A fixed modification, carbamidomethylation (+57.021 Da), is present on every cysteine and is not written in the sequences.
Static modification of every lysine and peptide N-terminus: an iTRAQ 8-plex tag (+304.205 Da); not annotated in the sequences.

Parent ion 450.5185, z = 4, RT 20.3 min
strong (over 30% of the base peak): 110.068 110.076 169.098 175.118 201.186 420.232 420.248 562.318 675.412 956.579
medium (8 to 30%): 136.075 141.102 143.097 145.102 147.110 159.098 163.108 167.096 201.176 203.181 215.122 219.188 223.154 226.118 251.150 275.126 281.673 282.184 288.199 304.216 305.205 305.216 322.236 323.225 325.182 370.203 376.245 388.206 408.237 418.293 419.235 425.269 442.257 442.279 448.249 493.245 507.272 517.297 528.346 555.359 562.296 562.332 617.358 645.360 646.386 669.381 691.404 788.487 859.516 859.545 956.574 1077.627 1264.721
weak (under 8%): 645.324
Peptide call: DPQVVPALIHHLR
P(correct): 99%
Formula: C75[13C]7H135N24[15N]O20
Calculated monoisotopic mass: 1798.0520 Da
Precursor error: -4.0 ppm
Cleavages seen: 11 of 12
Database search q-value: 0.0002
Taxon: Arachis hypogaea
Neutral mass: 1798.045 Da
Order not shown by the fragments: none
Peaks accounted for:
- y1, 175.12
- y2, 288.20
- int(IHH), 388.21
- y3-17, 408.24
- b1, 420.23
- y3, 425.27
- b2, 517.30
- y4, 562.32
- a3, 617.36
- b3, 645.36
- int(PALIHH), 669.38
- y5, 675.41
- y6, 788.49
- y7, 859.52
- y8, 956.58

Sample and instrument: Sample species: Arachis hypogaea. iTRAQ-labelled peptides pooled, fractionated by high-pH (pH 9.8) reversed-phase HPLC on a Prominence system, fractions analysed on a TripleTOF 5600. Sample conditions: run type: fraction series; material: shell; extract: high-pH reversed-phase peptide fraction; itraq channels: mixed treatment conditions. Digested with trypsin. Note that the instrument was TripleTOF 5600.